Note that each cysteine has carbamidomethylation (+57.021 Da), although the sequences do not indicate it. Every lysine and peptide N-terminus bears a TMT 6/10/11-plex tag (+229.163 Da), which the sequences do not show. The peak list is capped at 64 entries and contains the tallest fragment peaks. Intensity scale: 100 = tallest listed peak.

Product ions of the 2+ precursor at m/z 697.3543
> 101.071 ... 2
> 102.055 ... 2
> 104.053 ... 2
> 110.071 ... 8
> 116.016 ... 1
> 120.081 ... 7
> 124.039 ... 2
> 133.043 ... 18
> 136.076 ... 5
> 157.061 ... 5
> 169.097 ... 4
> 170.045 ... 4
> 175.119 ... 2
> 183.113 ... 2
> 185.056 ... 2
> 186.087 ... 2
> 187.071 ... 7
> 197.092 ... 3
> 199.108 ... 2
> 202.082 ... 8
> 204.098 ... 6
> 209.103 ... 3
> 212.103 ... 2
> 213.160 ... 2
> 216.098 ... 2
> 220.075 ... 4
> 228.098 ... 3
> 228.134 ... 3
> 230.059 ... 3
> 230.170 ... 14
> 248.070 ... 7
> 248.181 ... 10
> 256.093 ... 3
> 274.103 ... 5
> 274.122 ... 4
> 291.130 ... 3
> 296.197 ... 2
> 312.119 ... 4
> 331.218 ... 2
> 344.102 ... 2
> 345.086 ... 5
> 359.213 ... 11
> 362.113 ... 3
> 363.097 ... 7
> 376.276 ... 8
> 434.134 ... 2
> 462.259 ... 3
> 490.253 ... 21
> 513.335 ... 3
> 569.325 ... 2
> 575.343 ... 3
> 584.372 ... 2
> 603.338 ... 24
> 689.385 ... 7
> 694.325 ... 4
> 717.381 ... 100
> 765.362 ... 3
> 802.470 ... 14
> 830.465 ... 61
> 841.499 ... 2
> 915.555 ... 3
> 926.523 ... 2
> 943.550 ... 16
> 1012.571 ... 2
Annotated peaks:
ion	m/z
imm(E)	102.055
imm(M)	104.053
imm(C(cam))	133.043
y2-H2O	186.087
y2-NH3	187.071
SN internal	202.082
y2	204.098
CS-CO internal	220.075
LN internal	228.134
CS-H2O internal	230.059
whole tag	230.170
CS internal	248.070
y3-NH3	274.103
LC internal	274.122
y3	291.130
a1	331.218
CSN-H2O internal	344.102
b1	359.213
CSN internal	362.113
y4-NH3	434.134
a2	462.259
b2	490.253
a3	575.343
b3	603.338
a4	689.385
b4	717.381
a5	802.470
b5	830.465
a6	915.555
b6-NH3	926.523
b6	943.550
Peptide candidates:
1. EMLNLLCSNA (secure)
Chemical formula: C55[13C]4H101N14[15N]O19S2
Monoisotopic mass: 1392.6944 Da
Precursor mass error: -0.3 ppm
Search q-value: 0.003
Taxon: Homo sapiens
Measured neutral mass: 1392.694 Da
Order not shown by the fragments: N9-A10

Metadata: The specimen is from Homo sapiens. The sample: material: esophageal biopsy; multiplexed: Barrett's esophagus, paired adjacent normal and non-Barrett's control biopsies. Proteolytic enzyme: trypsin. The mass spectrometer used for acquisition was Q Exactive HF-X. Charge deconvolution was applied to those fragments whose charge was readable.